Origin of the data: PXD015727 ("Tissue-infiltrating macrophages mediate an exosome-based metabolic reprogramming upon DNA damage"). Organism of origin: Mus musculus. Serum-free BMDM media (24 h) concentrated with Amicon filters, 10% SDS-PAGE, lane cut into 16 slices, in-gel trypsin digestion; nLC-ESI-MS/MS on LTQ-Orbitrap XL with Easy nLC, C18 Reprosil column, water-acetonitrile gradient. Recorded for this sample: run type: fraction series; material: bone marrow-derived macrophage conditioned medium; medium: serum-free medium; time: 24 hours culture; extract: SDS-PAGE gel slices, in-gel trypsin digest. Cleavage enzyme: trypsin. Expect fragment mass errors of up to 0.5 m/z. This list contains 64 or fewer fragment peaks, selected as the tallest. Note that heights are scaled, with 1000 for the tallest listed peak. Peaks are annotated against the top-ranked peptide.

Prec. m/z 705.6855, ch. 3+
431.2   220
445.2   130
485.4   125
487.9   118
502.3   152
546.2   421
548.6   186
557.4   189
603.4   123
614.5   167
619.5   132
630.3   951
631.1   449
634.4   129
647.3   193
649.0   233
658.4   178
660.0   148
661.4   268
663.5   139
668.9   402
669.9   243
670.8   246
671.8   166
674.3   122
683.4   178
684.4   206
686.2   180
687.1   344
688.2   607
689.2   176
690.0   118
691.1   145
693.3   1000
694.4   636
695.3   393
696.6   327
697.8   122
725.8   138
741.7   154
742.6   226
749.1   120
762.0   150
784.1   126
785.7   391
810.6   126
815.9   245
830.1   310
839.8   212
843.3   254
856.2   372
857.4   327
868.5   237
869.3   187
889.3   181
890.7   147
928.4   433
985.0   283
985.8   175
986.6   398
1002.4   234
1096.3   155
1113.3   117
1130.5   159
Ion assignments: 431.2 (y4); 546.2 (y5 +D); 693.3 (y6 +F); 856.2 (y7 +Y); 687.1 (y11++); 815.9 (y13++ +EQ); 889.3 (b8); 445.2 (b8++); 1002.4 (b9 +L); 1130.5 (b10 +Q); 630.3 (b11++ +E); 785.7 (b13++ +YF); 843.3 (b14++ +D); 928.4 (b16++ +GN); 985.0 (b17++ +L)
Candidate sequences:
1) DGKALEQFLQEYFDGNLK (0.99)
Modified residues: none
Theoretical neutral mass: 2114.0320 Da
Intensity explained: 35%
Backbone bonds with an ion: 11 of 17
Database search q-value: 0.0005
Precursor neutral mass: 2114.035 Da